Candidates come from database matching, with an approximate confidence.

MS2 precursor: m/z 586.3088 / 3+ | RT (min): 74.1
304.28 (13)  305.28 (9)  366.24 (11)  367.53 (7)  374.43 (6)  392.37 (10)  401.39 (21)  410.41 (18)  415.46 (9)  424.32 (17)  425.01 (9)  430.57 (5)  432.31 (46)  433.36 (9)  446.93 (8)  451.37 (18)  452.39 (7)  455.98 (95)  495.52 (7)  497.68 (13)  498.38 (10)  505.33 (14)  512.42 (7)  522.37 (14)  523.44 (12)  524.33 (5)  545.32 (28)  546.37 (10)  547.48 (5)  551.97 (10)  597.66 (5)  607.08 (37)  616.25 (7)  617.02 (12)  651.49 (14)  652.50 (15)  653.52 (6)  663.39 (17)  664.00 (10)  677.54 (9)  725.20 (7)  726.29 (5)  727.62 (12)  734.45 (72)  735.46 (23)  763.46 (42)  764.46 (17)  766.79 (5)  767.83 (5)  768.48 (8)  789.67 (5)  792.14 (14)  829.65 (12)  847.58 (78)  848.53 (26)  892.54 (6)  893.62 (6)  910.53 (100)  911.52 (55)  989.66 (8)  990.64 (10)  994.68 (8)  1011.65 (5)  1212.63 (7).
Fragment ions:
- 304.28: y2 +ER
- 432.31: y3 +Q
- 545.32: y4 +I
- 763.46: y5 +W(diox)
- 910.53: y6 +F
- 455.98: y6++
- 512.42: y7++ +I
- 392.37: b1 +(itraq8)-S
- 505.33: b2 +L
- 677.54: b4 +GD
- 734.45: b5 +G
- 847.58: b6 +I
- 424.32: b6++
- 994.68: b7 +F
- 1212.63: b8 +W(diox)
- 607.08: b8++
- 663.39: b9++ +I
- 727.62: b10++ +Q
- 792.14: b11++ +E
- 892.54: y6-H2O
- 446.93: y6-H2O++
- 415.46: b6-H2O++
- 433.36: y3 M+1
- 546.37: y4 M+1
- 735.46: b5 M+1
- 764.46: y5 M+1
- 848.53: b6 M+1
- 911.52: y6 M+1
Top hit: (itraq8)-SLGDGIFW(diox)IQER
Probability: 0.90
Not ruled out: none in contention
Mods: an iTRAQ 8-plex tag on the N-terminus and dioxidation on W8
Calculated monoisotopic mass: 1755.9099 Da
Intensity explained: 70%
Backbone bonds with an ion: 10 of 11
Protein match: Acyl-coenzyme A thioesterase MBLAC2 (Mblac2, D4A249)
Residues: 11-22

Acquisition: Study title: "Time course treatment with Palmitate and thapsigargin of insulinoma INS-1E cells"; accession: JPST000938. Organism(s): Rattus rattus. Sample conditions: material: INS-1E insulinoma cells; strain: INS-1E. The sample was digested using trypsin. Fragmentation by CID; spectra measured on LTQ Orbitrap Velos. Fragment tolerance: 0.5 m/z.